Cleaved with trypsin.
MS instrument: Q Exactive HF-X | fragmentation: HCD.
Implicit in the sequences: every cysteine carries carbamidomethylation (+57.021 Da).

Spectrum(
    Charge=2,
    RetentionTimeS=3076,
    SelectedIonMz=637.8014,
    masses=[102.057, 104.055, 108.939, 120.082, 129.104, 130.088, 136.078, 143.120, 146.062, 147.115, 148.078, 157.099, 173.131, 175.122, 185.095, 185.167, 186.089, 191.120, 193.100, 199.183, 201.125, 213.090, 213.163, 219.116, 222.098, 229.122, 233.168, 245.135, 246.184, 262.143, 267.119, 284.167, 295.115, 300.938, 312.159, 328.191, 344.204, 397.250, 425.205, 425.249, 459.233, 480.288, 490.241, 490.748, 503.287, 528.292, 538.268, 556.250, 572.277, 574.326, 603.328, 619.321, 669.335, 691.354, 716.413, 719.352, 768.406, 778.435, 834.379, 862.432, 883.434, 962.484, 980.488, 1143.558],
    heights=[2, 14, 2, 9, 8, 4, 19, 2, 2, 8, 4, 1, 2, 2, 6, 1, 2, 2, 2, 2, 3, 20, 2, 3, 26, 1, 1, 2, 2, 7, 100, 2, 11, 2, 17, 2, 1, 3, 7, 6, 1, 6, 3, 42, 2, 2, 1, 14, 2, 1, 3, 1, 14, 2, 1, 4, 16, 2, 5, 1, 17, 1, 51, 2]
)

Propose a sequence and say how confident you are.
{"MYPDVLMYDK": "99%"}

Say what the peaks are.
{"267.12": "a(2)", "980.49": "y(8)", "490.75": "y(8)++", "213.09": "internal PD", "136.08": "Y immonium", "312.16": "internal PDV", "883.43": "y(7)", "768.41": "y(6)", "556.25": "y(4)", "104.06": "M immonium", "669.34": "y(5)", "295.12": "b(2)", "147.12": "y(1)", "129.10": "y(1)-H2O", "425.21": "y(3)", "262.14": "y(2)", "185.10": "internal PD-CO", "719.35": "b(6)", "130.09": "y(1)-NH3", "691.35": "a(6)", "1143.56": "y(9)", "328.19": "internal DVL", "245.14": "internal LM", "572.28": "y(9)++", "213.16": "internal VL", "962.48": "y(8)-H2O", "459.23": "internal DVLM", "185.17": "internal VL-CO", "344.20": "internal VLM"}